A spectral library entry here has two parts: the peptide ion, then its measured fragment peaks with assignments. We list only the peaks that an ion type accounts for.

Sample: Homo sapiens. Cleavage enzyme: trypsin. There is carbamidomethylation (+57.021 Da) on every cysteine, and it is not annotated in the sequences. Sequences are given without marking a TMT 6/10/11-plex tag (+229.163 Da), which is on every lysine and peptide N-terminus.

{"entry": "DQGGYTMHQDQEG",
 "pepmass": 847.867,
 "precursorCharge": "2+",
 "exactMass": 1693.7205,
 "peakList": [[110.071, 1.000, "immonium H"], [851.407, 0.578, "b6"], [982.447, 0.393, "b7"], [750.360, 0.320, "b5"], [833.397, 0.276, "b6-H2O"], [345.196, 0.224, "b1"], [587.297, 0.214, "b4"], [230.170, 0.202, "tag ion"], [722.365, 0.189, "a5"], [266.124, 0.138, "HQ internal"], [136.075, 0.130, "immonium Y"], [954.453, 0.127, "a7"], [823.413, 0.122, "a6"], [681.800, 0.117, "b10++"], [964.438, 0.114, "b7-H2O"], [381.151, 0.109, "HQD internal"], [473.255, 0.080, "b2"], [244.092, 0.080, "QD internal"], [530.275, 0.078, "b3"], [269.106, 0.074, "MH internal"], [560.257, 0.062, "b8++"]]}
How sure: 99%

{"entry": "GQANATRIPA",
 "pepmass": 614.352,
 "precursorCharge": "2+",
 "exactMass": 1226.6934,
 "peakList": [[464.762, 1.000, "b7++"], [187.108, 0.686, "y2"], [230.170, 0.380, "tag ion"], [600.330, 0.354, "b4"], [911.489, 0.340, "b7-NH3"], [671.367, 0.329, "b5"], [415.250, 0.242, "b2"], [772.413, 0.175, "b6"], [486.287, 0.171, "b3"], [112.087, 0.161, "immonium R-NH3"], [287.192, 0.152, "b1"], [813.458, 0.125, "y8"], [387.255, 0.104, "a2"], [605.842, 0.095, "prec-NH3++"], [521.304, 0.085, "b8++"], [742.421, 0.084, "y7"], [643.373, 0.076, "a5"], [1024.573, 0.065, "b8-NH3"], [458.292, 0.059, "a3"], [259.197, 0.057, "a1"], [628.377, 0.056, "y6"]]}
How sure: 99%